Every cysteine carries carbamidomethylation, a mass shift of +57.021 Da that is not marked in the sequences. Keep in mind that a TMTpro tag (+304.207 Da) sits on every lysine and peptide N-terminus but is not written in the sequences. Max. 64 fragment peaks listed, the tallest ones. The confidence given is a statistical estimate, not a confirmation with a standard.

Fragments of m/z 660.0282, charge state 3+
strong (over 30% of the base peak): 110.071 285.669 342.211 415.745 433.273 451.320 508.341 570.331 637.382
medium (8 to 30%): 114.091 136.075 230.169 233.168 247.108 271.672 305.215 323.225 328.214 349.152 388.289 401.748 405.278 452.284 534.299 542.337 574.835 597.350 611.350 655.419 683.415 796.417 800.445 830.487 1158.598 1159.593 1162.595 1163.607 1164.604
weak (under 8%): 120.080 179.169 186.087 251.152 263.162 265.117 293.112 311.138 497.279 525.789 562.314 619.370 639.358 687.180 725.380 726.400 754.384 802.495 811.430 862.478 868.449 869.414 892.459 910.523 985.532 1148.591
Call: QHLFYGQYEGK
Match confidence: high
PTMs: only the fixed ones
Chemical formula: C80[13C]14H138N18[15N]4O24
Monoisotopic mass: 1977.0605 Da
Precursor error: +1.1 ppm
Backbone bonds with an ion: 10 of 10
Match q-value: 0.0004
Protein: Importin-9 (IPO9, Q96P70)
Protein positions: 847-857
Protein's organism: Homo sapiens
Precursor neutral mass: 1977.063 Da
Residues whose order the peaks leave open: none
Peak assignments:
| m/z | ion |
|---|---|
| 110.071 | Imm-H |
| 120.080 | Imm-F |
| 136.075 | Imm-Y |
| 186.087 | internal GQ |
| 251.152 | internal HL |
| 265.117 | internal YE-CO |
| 285.669 | b2++ |
| 293.112 | internal YE |
| 305.215 | whole tag |
| 311.138 | internal FY |
| 342.211 | b3++ |
| 349.152 | internal YGQ |
| 405.278 | a1+ |
| 415.745 | b4++ |
| 433.273 | b1+ |
| 451.320 | y1+ |
| 497.279 | b5++ |
| 508.341 | y2+ |
| 525.789 | b6++ |
| 542.337 | a2+ |
| 570.331 | b2+ |
| 619.370 | y3-H2O+ |
| 637.382 | y3+ |
| 655.419 | a3+ |
| 683.415 | b3+ |
| 800.445 | y4+ |
| 802.495 | a4+ |
| 830.487 | b4+ |
| 985.532 | y6+ |
| 1148.591 | y7+ |

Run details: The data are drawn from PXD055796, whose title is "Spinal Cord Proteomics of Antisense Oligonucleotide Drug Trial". Sample organism: Homo sapiens. Sample details: run type: fraction series; material: spinal cord tissue; extract: high-pH reversed-phase peptide fraction; fraction: 05. Proteolysis was carried out with trypsin. Data were collected with HCD fragmentation on Orbitrap Astral.